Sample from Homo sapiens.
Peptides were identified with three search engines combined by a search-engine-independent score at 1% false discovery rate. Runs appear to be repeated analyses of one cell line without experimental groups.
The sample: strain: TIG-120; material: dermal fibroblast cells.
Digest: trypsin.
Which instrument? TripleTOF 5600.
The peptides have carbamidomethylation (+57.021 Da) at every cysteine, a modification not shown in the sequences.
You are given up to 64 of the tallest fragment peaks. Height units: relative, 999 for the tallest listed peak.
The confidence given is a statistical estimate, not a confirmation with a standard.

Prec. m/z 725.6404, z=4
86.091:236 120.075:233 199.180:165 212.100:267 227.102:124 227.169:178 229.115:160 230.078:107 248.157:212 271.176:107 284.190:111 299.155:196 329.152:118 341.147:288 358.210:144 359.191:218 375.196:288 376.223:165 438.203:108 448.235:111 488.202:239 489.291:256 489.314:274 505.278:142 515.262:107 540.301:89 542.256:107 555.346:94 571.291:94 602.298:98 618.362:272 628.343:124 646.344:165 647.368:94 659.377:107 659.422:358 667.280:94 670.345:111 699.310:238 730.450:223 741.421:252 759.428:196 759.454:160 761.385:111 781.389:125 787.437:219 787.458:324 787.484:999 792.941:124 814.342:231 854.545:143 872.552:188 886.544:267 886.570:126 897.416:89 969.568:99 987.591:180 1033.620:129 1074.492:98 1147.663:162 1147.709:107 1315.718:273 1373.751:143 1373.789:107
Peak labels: 659.422 y6, 787.458 y8, 341.147 int NPE, 489.314 y4, 1315.718 b13, 618.362 a7, 886.544 y9, 741.421 b8-H2O, 699.310 int PNPENF, 730.450 y7, 359.191 y3-NH3, 248.157 y2, 759.428 b8, 646.344 b7, 199.180 a2, 376.223 y3, 1147.663 y11, 358.210 y3-H2O, 1373.751 y13, 1033.620 y10, 628.343 b7-H2O, 792.941 y15^2+, 438.203 int PNPE
Possible sequences: {"LLGFGSALLDNVDPNPENFVGAGIIQTK": 0.90}
Modifications: none | Error: +6.8 ppm | Share of listed intensity explained: 41% | Backbone bonds with an ion: 13 of 27 | Protein match: AP-2 complex subunit alpha-1 (AP2A1, O95782) | Protein positions: 908-935 | Order not shown by the fragments: L1-A7, L9-D13, P14-N15, P16-E17, G23-I24, T27-K28